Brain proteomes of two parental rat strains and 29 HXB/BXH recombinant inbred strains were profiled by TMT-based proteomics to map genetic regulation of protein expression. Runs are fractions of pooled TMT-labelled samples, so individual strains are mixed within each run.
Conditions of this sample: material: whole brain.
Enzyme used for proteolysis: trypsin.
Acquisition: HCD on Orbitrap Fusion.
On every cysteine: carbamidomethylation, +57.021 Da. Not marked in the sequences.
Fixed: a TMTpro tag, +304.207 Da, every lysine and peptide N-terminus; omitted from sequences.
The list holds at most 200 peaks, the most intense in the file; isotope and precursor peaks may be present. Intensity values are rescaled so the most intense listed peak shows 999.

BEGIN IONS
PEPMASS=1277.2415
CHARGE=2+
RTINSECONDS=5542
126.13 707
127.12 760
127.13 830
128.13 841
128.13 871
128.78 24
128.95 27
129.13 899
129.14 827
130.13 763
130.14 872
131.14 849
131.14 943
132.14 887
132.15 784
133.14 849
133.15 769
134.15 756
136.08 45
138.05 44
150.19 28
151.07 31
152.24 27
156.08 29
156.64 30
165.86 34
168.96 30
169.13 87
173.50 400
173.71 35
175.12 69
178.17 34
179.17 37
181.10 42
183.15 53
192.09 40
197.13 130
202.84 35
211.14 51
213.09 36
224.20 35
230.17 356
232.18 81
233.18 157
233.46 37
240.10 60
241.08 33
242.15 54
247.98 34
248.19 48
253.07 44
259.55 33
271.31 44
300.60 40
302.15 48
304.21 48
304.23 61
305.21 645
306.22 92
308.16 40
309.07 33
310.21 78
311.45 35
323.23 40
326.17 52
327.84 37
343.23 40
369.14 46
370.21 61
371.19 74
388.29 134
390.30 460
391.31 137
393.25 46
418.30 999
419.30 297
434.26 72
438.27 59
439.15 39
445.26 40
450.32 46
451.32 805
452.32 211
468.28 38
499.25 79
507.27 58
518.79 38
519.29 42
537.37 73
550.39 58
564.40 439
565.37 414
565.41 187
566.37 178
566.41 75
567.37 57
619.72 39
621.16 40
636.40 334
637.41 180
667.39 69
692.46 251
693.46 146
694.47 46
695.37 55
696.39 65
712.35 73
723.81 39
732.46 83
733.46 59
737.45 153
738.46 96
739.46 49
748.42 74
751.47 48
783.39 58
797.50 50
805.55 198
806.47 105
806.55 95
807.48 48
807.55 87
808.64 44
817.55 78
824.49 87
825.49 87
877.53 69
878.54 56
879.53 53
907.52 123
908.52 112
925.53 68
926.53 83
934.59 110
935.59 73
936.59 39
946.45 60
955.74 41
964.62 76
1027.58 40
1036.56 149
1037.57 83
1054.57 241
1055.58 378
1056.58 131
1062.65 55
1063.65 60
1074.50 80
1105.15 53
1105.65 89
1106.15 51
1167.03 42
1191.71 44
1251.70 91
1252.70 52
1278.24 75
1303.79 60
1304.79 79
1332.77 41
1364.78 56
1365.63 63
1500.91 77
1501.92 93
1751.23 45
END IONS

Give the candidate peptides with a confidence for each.
1. IFATSTEPVLQQELQLK | secure

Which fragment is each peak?
* 418.30 = b1
* 131.14 = reporter
* 129.13 = reporter
* 132.14 = reporter
* 130.14 = reporter
* 128.13 = reporter
* 131.14 = reporter
* 133.14 = reporter
* 128.13 = reporter
* 127.13 = reporter
* 129.14 = reporter
* 451.32 = y1
* 132.15 = reporter
* 133.15 = reporter
* 130.13 = reporter
* 127.12 = reporter
* 134.15 = reporter
* 126.13 = reporter
* 305.21 = intact tag
* 390.30 = a1
* 564.40 = y2
* 565.37 = b2
* 636.40 = b3
* 419.30 = b1 isotope
* 692.46 = y3
* 1054.57 = b7
* 452.32 = y1 isotope
* 805.55 = y4
* 565.41 = y2 isotope
* 637.41 = b3 isotope
* 566.37 = b2 isotope
* 737.45 = b4
* 1036.56 = b7-H2O
* 693.46 = y3 isotope
* 391.31 = a1 isotope
* 197.13 = internal PV
* 907.52 = b6-H2O
* 908.52 = b6-H2O isotope
* 934.59 = y5
* 806.47 = b5-H2O
* 738.46 = b4 isotope
* 806.55 = y4 isotope
* 306.22 = intact tag isotope
* 169.13 = internal PV-CO
* 807.55 = y4 2nd isotope
* 824.49 = b5
* 825.49 = b5 isotope
* 1037.57 = b7-H2O isotope
* 1304.79 = y8 isotope
* 499.25 = internal LQQE
* 310.21 = internal PVL
* 566.41 = y2 2nd isotope
* 371.19 = internal QEL
* 935.59 = y5 isotope
* 537.37 = a2
* 925.53 = b6
* 370.21 = internal LQQ
* 1303.79 = y8
* 1063.65 = y6 isotope
* 438.27 = internal PVLQ
* 567.37 = b2 2nd isotope
* 1062.65 = y6
* 695.37 = internal PVLQQE
* 242.15 = internal LQ
* 326.17 = internal EPV
* 739.46 = b4 2nd isotope
* 807.48 = b5-H2O isotope
* 694.47 = y3 2nd isotope
* 308.16 = internal EPV-H2O
* 936.59 = y5 2nd isotope

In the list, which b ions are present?
b1, b2, b3, b4, b5, b6 and b7.

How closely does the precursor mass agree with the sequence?
The theoretical m/z is 1277.2428, which gives an error of -1.0 ppm.

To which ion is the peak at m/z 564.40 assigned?
The ion y2 gives the peak at m/z 564.40; it corresponds to the last 2 residues (LK), charge 1+.